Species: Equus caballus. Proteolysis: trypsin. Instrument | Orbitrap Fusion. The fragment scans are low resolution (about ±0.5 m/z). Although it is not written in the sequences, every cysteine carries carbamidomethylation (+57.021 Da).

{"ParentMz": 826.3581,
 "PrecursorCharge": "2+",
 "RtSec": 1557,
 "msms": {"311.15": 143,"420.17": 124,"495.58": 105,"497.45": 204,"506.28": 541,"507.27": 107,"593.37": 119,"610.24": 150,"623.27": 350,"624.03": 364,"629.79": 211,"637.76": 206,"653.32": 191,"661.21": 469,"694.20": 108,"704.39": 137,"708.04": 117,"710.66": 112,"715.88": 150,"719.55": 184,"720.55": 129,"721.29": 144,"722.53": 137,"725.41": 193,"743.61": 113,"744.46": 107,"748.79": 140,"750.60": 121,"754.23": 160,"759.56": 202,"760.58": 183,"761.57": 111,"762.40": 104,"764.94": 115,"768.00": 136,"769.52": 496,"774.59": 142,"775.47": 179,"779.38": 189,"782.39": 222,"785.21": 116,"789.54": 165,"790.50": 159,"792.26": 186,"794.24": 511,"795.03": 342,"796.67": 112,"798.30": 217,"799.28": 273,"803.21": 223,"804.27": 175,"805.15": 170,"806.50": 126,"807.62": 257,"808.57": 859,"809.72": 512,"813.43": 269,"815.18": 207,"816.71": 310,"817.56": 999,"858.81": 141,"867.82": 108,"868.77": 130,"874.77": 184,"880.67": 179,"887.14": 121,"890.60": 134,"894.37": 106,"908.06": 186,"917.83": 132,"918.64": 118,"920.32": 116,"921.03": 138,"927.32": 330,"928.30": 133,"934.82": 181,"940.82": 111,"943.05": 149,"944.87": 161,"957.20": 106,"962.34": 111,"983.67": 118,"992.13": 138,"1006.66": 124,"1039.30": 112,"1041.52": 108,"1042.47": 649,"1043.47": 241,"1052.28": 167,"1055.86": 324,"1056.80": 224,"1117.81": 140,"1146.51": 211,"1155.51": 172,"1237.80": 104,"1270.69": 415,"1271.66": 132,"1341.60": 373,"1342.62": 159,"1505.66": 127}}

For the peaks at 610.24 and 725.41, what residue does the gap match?
The gap comes to 115.17. The residue that fits is aspartate (D), residue mass 115.03.

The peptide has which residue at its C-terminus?
Lysine [K].

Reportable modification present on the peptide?
Yes, as follows: oxidation on M10.

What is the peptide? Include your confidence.
NPVADIDNCM[Oxidation]PFDK
Match probability: 99%
Close rivals: none

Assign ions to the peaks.
b(3)	311.15
y(4)	506.28
y(4)+i	507.27
b(6)-NH3	593.37
b(6)	610.24
y(5)	653.32
b(7)	725.41
y(13)²⁺	769.52
y(6)	813.43
parent-H2O²⁺	817.56
y(7)	927.32
y(7)+i	928.30
y(8)	1042.47
y(8)+i	1043.47
b(10)	1146.51
y(9)	1155.51
y(10)	1270.69
y(10)+i	1271.66
y(11)	1341.60
y(11)+i	1342.62
b(13)	1505.66

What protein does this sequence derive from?
Placenta-expressed transcript 1 protein (PLET1, A0A3Q2HZL6), residues 25 to 38.

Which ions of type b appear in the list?
b3, b6, b7, b10 and b13.

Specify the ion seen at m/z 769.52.
The ion y(13)²⁺ accounts for m/z 769.52: the last 13 residues (PVADIDNCMPFDK), charge 2+.